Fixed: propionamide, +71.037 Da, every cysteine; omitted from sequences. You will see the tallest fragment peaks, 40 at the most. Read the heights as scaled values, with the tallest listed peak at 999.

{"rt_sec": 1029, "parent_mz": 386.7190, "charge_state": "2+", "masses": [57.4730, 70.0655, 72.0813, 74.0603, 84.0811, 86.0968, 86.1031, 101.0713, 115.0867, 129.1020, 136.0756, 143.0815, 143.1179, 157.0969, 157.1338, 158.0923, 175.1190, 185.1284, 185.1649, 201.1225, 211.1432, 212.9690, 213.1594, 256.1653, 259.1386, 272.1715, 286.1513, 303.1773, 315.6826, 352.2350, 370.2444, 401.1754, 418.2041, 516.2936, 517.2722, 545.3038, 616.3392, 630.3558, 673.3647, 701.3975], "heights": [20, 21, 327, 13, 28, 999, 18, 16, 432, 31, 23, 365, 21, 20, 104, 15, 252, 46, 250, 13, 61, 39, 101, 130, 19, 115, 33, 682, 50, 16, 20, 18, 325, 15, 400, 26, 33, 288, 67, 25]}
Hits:
- AALVDQR (99%)
Molecular formula: C32H57N11O11
Precursor error: -0.6 ppm
Intensity explained: 89%
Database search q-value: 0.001
Protein: FGGY carbohydrate kinase domain-containing protein (FGGY, A0AAA9TQQ4)
Species: Bos taurus
Residues the ladder does not order: none
Identified fragments:
ion	m/z
immonium L/I	86.0968
y2	303.1773
a2	115.0867
y4	517.2722
b2	143.0815
immonium V	72.0813
y3	418.2041
y5	630.3558
y1	175.1190
int(LV-CO)	185.1649
b3	256.1653
int(AL-CO)	157.1338
int(LV)	213.1594
y5++	315.6826
int(AL)	185.1284
y2-NH3	286.1513
y6	701.3975
y4++	259.1386
y3-NH3	401.1754
immonium Q	101.0713
y1-NH3	158.0923

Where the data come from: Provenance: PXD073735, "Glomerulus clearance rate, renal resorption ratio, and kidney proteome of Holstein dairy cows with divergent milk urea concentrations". Origin (species): Bos taurus. Sample conditions: strain: German Holstein; material: kidney cortex and medulla; medium: total mixed ration, 15% crude protein. The proteins had been digested by trypsin. Instrument for these spectra: Q Exactive HF.